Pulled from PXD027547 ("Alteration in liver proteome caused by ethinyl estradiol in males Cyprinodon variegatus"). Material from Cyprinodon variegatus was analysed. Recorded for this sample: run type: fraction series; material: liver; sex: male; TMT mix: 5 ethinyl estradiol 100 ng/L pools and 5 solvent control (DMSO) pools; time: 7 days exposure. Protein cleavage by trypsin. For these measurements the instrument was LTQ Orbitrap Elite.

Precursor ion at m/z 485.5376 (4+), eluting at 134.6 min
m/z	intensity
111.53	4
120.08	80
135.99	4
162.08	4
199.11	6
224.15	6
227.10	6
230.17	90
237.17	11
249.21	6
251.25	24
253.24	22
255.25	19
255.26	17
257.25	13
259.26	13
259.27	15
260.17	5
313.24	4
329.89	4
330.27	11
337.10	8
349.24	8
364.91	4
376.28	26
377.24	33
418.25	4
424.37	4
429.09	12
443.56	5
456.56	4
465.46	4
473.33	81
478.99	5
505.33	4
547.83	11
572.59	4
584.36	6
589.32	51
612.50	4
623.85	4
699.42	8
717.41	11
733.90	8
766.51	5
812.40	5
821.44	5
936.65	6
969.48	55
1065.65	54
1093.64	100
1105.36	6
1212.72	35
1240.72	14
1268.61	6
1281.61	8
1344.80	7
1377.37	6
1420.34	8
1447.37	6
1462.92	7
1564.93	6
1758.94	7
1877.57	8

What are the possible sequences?
[TMT6plex]-FPDFK[TMT6plex]FPEPK[TMT6plex] (0.99)

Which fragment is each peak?
y1 376.28
y2 473.33
y2++ 237.17
y4 699.42
b1 377.24
b3 589.32
b5 1093.64
b6 1240.72
b8++ 733.90
y3-H2O 584.36
a1 349.24
a5 1065.65
a6 1212.72
internal PE-CO 199.11
internal PE 227.10
internal FK[TMT6plex] 505.33
internal PDFK[TMT6plex] 717.41
imm. F 120.08
cleaved tag 230.17

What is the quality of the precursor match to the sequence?
Calculated m/z 485.5379 implies an error of -0.5 ppm.

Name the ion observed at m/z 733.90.
What appears at m/z 733.90 is b8++, namely the first 8 residues (FPDFKFPE), charge 2+.

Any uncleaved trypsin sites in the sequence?
Cleavage did not occur after K5; the total is 1.